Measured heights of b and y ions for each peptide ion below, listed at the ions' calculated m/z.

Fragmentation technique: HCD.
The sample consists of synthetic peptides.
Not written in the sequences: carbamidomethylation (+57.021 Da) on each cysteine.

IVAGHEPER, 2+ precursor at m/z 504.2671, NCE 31
(175.119, 8) [y1]
(213.160, 25) [b2]
(284.197, 3) [b3]
(304.162, 1) [y2]
(304.164, 1) [b6^2]
(334.162, 21) [y5^2]
(341.218, 1) [b4]
(362.672, 20) [y6^2]
(398.191, 68) [y7^2]
(401.214, 26) [y3]
(447.725, 40) [y8^2]
(478.277, 4) [b5]
(530.257, 17) [y4]
(607.320, 5) [b6]
(667.316, 11) [y5]
(724.337, 26) [y6]
(795.374, 100) [y7]
(833.415, 1) [b8]
(894.443, 10) [y8]

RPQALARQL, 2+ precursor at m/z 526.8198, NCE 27
(132.102, 13) [y1]
(254.161, 10) [b2]
(260.160, 19) [y2]
(397.243, 100) [b7^2]
(448.769, 15) [y8^2]
(461.272, 43) [b8^2]
(566.341, 26) [b5]
(637.378, 23) [b6]
(896.531, 77) [y8]

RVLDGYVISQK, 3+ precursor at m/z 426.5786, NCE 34
(147.113, 64) [y1]
(238.147, 4) [y4^2]
(256.177, 7) [b2]
(275.171, 13) [y2]
(362.203, 73) [y3]
(369.261, 10) [b3]
(475.287, 68) [y4]
(484.288, 45) [b4]
(541.309, 100) [b5]
(574.356, 27) [y5]
(704.373, 78) [b6]
(803.441, 15) [b7]

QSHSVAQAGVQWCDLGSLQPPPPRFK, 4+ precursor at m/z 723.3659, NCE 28
(147.113, 9) [y1]
(369.680, 14) [b7^2]
(371.224, 6) [y6^2]
(405.199, 11) [b8^2]
(419.750, 62) [y7^2]
(433.709, 34) [b9^2]
(483.244, 17) [b10^2]
(539.257, 8) [b5]
(547.273, 8) [b11^2]
(610.294, 16) [b6]
(612.348, 10) [y11^2]
(640.313, 9) [b12^2]
(644.388, 14) [y5]
(668.890, 5) [y12^2]
(726.404, 14) [y13^2]
(738.353, 19) [b7]
(741.441, 19) [y6]
(806.419, 43) [y14^2]
(809.390, 12) [b8]
(834.383, 8) [b15^2]
(838.493, 100) [y7]
(866.411, 37) [b9]
(866.427, 37) [b24^3]
(892.455, 10) [y24^3]
(899.459, 66) [y15^2]
(921.466, 9) [y25^3]
(963.488, 48) [y16^2]
(965.480, 28) [b10]
(1041.533, 15) [y18^2]
(1077.052, 7) [y19^2]
(1093.538, 13) [b11]

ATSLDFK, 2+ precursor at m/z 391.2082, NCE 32
(147.113, 34) [y1]
(173.092, 27) [b2]
(294.181, 100) [y2]
(355.690, 1) [y6^2]
(409.208, 36) [y3]
(522.292, 18) [y4]
(609.324, 60) [y5]
(710.372, 14) [y6]